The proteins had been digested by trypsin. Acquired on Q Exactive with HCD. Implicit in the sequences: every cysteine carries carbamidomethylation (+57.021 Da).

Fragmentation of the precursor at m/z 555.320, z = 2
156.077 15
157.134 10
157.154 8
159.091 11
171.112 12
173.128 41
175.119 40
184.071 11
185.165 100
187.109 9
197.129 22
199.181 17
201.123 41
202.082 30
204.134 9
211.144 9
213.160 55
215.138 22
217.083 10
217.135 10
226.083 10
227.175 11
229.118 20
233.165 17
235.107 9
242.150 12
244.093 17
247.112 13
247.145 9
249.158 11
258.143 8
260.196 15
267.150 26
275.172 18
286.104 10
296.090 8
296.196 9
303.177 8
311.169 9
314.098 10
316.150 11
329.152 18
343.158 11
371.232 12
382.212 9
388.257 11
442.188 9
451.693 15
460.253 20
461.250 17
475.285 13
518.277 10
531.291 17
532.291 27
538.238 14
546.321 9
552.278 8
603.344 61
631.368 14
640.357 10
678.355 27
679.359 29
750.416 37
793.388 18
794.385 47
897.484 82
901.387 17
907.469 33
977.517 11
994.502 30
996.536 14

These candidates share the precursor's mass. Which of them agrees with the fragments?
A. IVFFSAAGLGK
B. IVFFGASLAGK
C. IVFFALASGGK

Option B: IVFFGASLAGK. A count of matched b and y ions gives 6 for A, 10 for B and 6 for C.

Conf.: high, 99%
Ion assignments:
a_2 185.165
y_2-NH3 187.109
y_2 204.134
b_2 213.160
internal-LAG 242.150
y_3-NH3 258.143
y_3 275.172
y_4-NH3 371.232
y_4 388.257
y_5 475.285
y_6 546.321
y_7 603.344
y_8 750.416
y_9 897.484
y_10 996.536
Likely co-fragmented peptide: LSLDFAGIDR (2+, m/z 553.80): y_1 175.119, b_2 201.123, y_4 460.253, y_5 531.291, y_6 678.355, y_7 793.388